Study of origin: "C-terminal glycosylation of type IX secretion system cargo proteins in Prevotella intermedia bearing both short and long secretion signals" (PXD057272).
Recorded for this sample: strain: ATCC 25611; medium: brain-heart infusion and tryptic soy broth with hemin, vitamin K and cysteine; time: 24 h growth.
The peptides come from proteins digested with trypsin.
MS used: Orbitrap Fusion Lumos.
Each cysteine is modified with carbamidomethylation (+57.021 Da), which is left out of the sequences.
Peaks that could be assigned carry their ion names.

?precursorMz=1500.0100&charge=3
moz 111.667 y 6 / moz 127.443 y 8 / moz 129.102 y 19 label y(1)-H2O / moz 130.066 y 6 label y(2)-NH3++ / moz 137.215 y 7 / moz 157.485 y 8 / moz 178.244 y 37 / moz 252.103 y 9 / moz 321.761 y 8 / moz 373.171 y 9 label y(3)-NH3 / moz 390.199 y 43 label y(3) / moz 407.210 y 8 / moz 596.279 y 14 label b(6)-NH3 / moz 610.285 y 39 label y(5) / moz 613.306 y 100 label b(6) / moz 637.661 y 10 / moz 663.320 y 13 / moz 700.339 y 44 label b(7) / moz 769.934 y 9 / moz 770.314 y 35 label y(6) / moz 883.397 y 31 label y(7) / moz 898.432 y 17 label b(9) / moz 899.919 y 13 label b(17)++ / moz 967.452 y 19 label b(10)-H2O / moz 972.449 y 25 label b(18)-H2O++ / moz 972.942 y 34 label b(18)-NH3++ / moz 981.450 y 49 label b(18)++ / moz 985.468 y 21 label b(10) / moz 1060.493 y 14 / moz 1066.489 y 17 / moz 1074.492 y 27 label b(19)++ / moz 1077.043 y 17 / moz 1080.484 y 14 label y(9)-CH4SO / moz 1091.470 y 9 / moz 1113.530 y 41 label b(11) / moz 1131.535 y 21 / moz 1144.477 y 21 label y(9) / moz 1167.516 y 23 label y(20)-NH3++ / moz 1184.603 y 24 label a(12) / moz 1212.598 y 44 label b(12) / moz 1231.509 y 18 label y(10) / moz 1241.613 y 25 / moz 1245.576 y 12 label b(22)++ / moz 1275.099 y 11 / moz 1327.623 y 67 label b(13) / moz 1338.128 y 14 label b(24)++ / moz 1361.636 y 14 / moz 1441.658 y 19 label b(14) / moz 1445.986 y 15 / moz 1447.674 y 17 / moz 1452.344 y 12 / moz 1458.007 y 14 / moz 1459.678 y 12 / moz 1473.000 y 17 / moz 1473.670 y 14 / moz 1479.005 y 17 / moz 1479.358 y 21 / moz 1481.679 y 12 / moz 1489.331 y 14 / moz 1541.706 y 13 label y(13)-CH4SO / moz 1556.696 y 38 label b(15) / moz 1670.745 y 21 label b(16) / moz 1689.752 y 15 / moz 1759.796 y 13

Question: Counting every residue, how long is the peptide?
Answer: A total of 39 residues.

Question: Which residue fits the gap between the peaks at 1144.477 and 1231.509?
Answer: The separation is 87.032, consistent with serine (S) at residue mass 87.032.

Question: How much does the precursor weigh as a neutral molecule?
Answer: 4497.008 Da = 3 × (m/z − 1.00728).

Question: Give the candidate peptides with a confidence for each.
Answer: RVGANDSPTSQVDNDNKYWITQGQAM[Oxidation]FNLSNM[Oxidation]LCGYNEK
Confidence: secure, 99%

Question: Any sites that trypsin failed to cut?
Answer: Number missed: 2, directly after R1 and K17.